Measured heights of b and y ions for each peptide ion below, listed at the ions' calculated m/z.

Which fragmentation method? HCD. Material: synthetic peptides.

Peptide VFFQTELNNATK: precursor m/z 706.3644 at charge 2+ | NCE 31
<pre>
147.113   15% (y1)
247.144   77% (b2)
248.160   13% (y2)
319.198   12% (y3)
394.213   10% (b3)
433.241   17% (y4)
509.762   2% (y9^2+)
547.283   28% (y5)
660.367   38% (y6)
789.410   30% (y7)
890.458   100% (y8)
1018.516   30% (y9)
1165.585   53% (y10)
1312.653   3% (y11)
</pre>

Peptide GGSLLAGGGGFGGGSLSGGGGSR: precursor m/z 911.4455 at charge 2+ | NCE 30
<pre>
175.119   6% (y1)
202.082   13% (b3)
262.151   3% (y2)
315.166   32% (b4)
319.172   3% (y3)
376.194   4% (y4)
428.250   13% (b5)
433.215   7% (y5)
490.237   17% (y6)
499.287   8% (b6)
556.309   2% (b7)
577.269   24% (y7)
613.330   5% (b8)
662.305   4% (y17^2+)
690.353   10% (y8)
697.824   5% (y18^2+)
727.373   3% (b10)
754.366   5% (y19^2+)
777.385   8% (y9)
834.406   11% (y10)
874.442   2% (b11)
891.428   17% (y11)
948.449   45% (y12)
1095.518   17% (y13)
1152.539   20% (y14)
1209.561   23% (y15)
1266.582   30% (y16)
1323.604   100% (y17)
1394.641   71% (y18)
1507.725   11% (y19)
</pre>

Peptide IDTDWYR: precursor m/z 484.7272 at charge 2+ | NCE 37
<pre>
175.119   38% (y1)
229.118   22% (b2)
330.166   1% (b3)
338.182   14% (y2)
445.193   1% (b4)
524.262   100% (y3)
639.289   18% (y4)
740.336   60% (y5)
794.336   1% (b6)
855.363   63% (y6)
</pre>

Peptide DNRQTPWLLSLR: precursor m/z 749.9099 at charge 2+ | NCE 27
<pre>
175.119   4% (y1)
230.077   1% (b2)
288.203   1% (y2)
375.235   1% (y3)
386.178   3% (b3)
488.319   1% (y4)
506.254   1% (b8^2+)
514.237   1% (b4)
562.796   1% (b9^2+)
601.403   1% (y5)
606.312   1% (b10^2+)
615.284   1% (b5)
635.375   1% (y10^2+)
692.396   100% (y11^2+)
884.535   4% (y7)
898.417   1% (b7)
985.583   2% (y8)
1113.641   2% (y9)
1124.585   1% (b9)
1211.617   1% (b10)
1324.701   1% (b11)
</pre>

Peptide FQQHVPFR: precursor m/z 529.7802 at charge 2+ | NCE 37
<pre>
175.119   29% (y1)
276.134   26% (b2)
322.187   4% (y2)
328.187   7% (y5^2+)
404.193   5% (b3)
419.240   100% (y3)
456.246   1% (y7^2+)
518.309   40% (y4)
541.252   6% (b4)
640.320   2% (b5)
655.367   43% (y5)
783.426   35% (y6)
911.485   3% (y7)
</pre>

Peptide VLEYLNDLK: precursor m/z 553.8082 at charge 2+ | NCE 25
<pre>
147.113   3% (y1)
213.160   63% (b2)
260.197   7% (y2)
301.679   1% (y5^2+)
342.202   14% (b3)
375.224   3% (y3)
383.211   1% (y6^2+)
447.732   2% (y7^2+)
489.267   11% (y4)
504.274   10% (y8^2+)
505.266   3% (b4)
602.351   14% (y5)
618.350   1% (b5)
732.393   1% (b6)
765.414   37% (y6)
847.420   2% (b7)
894.457   100% (y7)
960.504   1% (b8)
1007.541   15% (y8)
</pre>

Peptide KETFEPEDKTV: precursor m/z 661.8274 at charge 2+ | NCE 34
<pre>
118.086   12% (y1)
219.134   100% (y2)
258.145   51% (b2)
344.679   1% (y6^2+)
347.229   33% (y3)
359.193   27% (b3)
366.682   1% (b6^2+)
462.256   25% (y4)
506.261   20% (b4)
552.764   3% (b9^2+)
591.298   7% (y5)
603.288   50% (b10^2+)
635.304   100% (b5)
688.351   98% (y6)
732.356   5% (b6)
817.394   10% (y7)
861.399   29% (b7)
964.462   7% (y8)
976.426   49% (b8)
1065.510   23% (y9)
1104.521   31% (b9)
1194.552   11% (y10)
1205.568   1% (b10)
</pre>

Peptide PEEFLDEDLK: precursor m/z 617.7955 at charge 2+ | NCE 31
<pre>
147.113   33% (y1)
227.103   100% (b2)
260.197   66% (y2)
356.145   61% (b3)
375.224   15% (y3)
440.227   1% (y7^2+)
503.214   27% (b4)
504.266   27% (y4)
616.298   10% (b5)
619.293   36% (y5)
731.325   13% (b6)
732.377   40% (y6)
860.367   5% (b7)
879.446   51% (y7)
975.394   26% (b8)
1008.488   89% (y8)
1088.478   2% (b9)
1137.531   56% (y9)
</pre>

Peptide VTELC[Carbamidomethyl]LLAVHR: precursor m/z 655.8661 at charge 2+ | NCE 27
<pre>
175.119   19% (y1)
201.123   26% (b2)
312.178   19% (y2)
330.166   29% (b3)
411.246   29% (y3)
434.745   10% (y7^2+)
443.250   13% (b4)
482.283   64% (y4)
491.287   27% (y8^2+)
555.808   48% (y9^2+)
595.367   53% (y5)
603.281   7% (b5)
606.332   50% (y10^2+)
708.452   51% (y6)
716.365   9% (b6)
829.449   7% (b7)
868.482   100% (y7)
900.486   9% (b8)
981.566   44% (y8)
999.554   4% (b9)
1110.609   36% (y9)
1136.613   6% (b10)
1211.656   5% (y10)
</pre>

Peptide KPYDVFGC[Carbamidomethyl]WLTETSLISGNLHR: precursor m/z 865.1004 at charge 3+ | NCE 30
<pre>
175.119   24% (y1)
226.155   7% (b2)
312.178   10% (y2)
389.218   6% (b3)
398.725   6% (y7^2+)
455.267   5% (y8^2+)
504.245   9% (b4)
549.307   5% (y10^2+)
577.260   12% (b9^2+)
596.326   41% (y5)
603.314   10% (b5)
633.802   5% (b10^2+)
683.358   100% (y6)
748.848   6% (b12^2+)
750.382   10% (b6)
796.442   77% (y7)
807.404   7% (b7)
842.887   4% (b14^2+)
909.526   34% (y8)
967.434   17% (b8)
996.559   38% (y9)
1097.606   31% (y10)
1153.514   17% (b9)
1226.649   23% (y11)
1266.598   18% (b10)
1327.696   27% (y12)
1367.645   5% (b11)
1440.781   7% (y13)
</pre>

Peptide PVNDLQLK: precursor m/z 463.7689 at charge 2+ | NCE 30
<pre>
147.113   16% (y1)
197.128   33% (b2)
260.197   12% (y2)
311.171   7% (b3)
388.255   8% (y3)
415.243   1% (y7^2+)
426.198   15% (b4)
501.340   15% (y4)
539.282   6% (b5)
616.366   10% (y5)
667.341   8% (b6)
730.409   100% (y6)
780.425   1% (b7)
829.478   49% (y7)
</pre>

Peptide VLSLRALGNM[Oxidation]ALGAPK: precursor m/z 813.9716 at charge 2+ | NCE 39
<pre>
147.113   29% (y1)
213.160   11% (b2)
244.166   100% (y2)
300.192   3% (b3)
315.203   7% (y3)
372.224   11% (y4)
462.785   3% (b9^2+)
485.308   4% (y5)
536.303   10% (b10^2+)
569.377   7% (b5)
571.821   1% (b11^2+)
640.414   3% (b6)
753.498   6% (b7)
810.520   4% (b8)
924.562   17% (b9)
1071.598   2% (b10)
1142.635   3% (b11)
1312.741   1% (b13)
1383.778   2% (b14)
</pre>

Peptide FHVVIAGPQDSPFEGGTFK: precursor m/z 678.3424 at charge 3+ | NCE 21
<pre>
147.113   5% (y1)
285.135   10% (b2)
294.181   2% (y2)
362.711   3% (b7^2+)
384.203   10% (b3)
411.237   4% (b8^2+)
441.721   61% (y8^2+)
452.250   2% (y4)
475.266   16% (b9^2+)
483.271   16% (b4)
485.237   17% (y9^2+)
509.272   12% (y5)
532.780   35% (b10^2+)
542.751   3% (y10^2+)
576.296   66% (b11^2+)
596.355   28% (b5)
624.822   2% (b12^2+)
638.314   10% (y6)
655.307   39% (y12^2+)
667.393   37% (b6)
683.817   20% (y13^2+)
698.356   4% (b13^2+)
719.336   9% (y14^2+)
724.414   53% (b7)
762.878   6% (b14^2+)
785.383   10% (y7)
825.412   3% (y16^2+)
870.423   3% (b17^2+)
874.946   2% (y17^2+)
882.436   100% (y8)
949.525   7% (b9)
969.468   21% (y9)
1064.552   8% (b10)
1084.495   29% (y10)
1151.584   13% (b11)
1212.553   3% (y11)
</pre>

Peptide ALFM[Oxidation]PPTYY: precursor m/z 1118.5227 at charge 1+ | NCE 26
<pre>
185.128   1% (b2)
332.197   4% (b3)
345.145   1% (y2)
479.232   5% (b4)
543.245   2% (y4)
576.285   3% (b5)
640.298   100% (y5)
673.338   1% (b6)
774.385   2% (b7)
787.333   7% (y6)
934.401   2% (y7)
937.449   12% (b8)
1047.486   1% (y8)
</pre>